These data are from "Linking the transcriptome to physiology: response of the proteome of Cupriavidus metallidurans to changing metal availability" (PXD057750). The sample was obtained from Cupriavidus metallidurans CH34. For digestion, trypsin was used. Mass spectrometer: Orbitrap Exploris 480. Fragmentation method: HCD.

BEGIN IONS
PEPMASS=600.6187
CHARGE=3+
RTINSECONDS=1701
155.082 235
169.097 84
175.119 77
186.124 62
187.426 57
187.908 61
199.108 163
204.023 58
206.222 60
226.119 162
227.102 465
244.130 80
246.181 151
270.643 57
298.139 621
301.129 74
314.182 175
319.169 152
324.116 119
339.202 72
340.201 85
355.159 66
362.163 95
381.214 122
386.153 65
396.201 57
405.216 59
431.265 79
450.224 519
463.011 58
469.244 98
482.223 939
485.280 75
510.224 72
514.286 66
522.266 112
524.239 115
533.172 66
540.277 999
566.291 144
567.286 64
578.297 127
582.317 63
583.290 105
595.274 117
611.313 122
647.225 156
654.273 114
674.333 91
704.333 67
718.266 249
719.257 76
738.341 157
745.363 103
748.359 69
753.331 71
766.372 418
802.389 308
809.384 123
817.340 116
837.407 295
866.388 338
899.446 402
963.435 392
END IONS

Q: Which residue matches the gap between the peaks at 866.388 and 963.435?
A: Gap of 97.047 observed, consistent with residue mass 97.053 for proline (P).

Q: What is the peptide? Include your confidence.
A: {"GGKPEAPEAPGAC[Carbamidomethyl]M[Oxidation]NAVK": "99%"}

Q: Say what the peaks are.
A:
int. PG: 155.082
int. AP: 169.097
int. GK: 186.124
int. PE-CO: 199.108
b3-NH3: 226.119
int. PE: 227.102
y2: 246.181
b6++: 270.643
int. PEA: 298.139
b7++: 319.169
b4: 340.201
int. EAPG: 355.159
y4: 431.265
y9-CH4SO++: 450.224
b5: 469.244
y9++: 482.223
b6-H2O: 522.266
int. PEAPE: 524.239
b6: 540.277
y5: 578.297
int. PEAPEA: 595.274
int. PGAC[Carbamidomethyl]M[Oxidation]N: 647.225
y6-CH4SO: 674.333
y7-CH4SO: 745.363
b8-H2O: 748.359
b8: 766.372
y8-CH4SO: 802.389
b9: 837.407
y8: 866.388
y9-CH4SO: 899.446
y9: 963.435

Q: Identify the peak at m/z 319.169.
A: The identity of the m/z 319.169 peak is b7++: the first 7 residues (GGKPEAP), charge 2+.

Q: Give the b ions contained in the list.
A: b4, b5, b6, b7, b8 and b9.

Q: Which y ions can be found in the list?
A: y2, y4, y5, y8 and y9.